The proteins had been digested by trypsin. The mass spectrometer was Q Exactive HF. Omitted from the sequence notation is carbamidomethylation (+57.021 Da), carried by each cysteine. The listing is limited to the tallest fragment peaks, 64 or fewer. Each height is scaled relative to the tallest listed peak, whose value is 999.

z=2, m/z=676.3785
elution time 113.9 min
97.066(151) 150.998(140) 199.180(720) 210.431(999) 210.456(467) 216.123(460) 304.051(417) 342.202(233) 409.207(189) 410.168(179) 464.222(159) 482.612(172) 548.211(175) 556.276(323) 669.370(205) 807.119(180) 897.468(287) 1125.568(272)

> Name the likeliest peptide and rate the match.
1) LLDLDLLFFDK | 0.99

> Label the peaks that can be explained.
199.180 = a2 | 342.202 = b3 | 409.207 = y3 | 410.168 = int FFD | 556.276 = y4 | 897.468 = y7 | 1125.568 = y9

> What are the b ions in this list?
b3.

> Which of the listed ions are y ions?
y3, y4, y7 and y9.

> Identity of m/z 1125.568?
Identity of m/z 1125.568: y9 - the last 9 residues (DLDLLFFDK), charge 1+.

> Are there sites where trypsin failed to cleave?
Zero.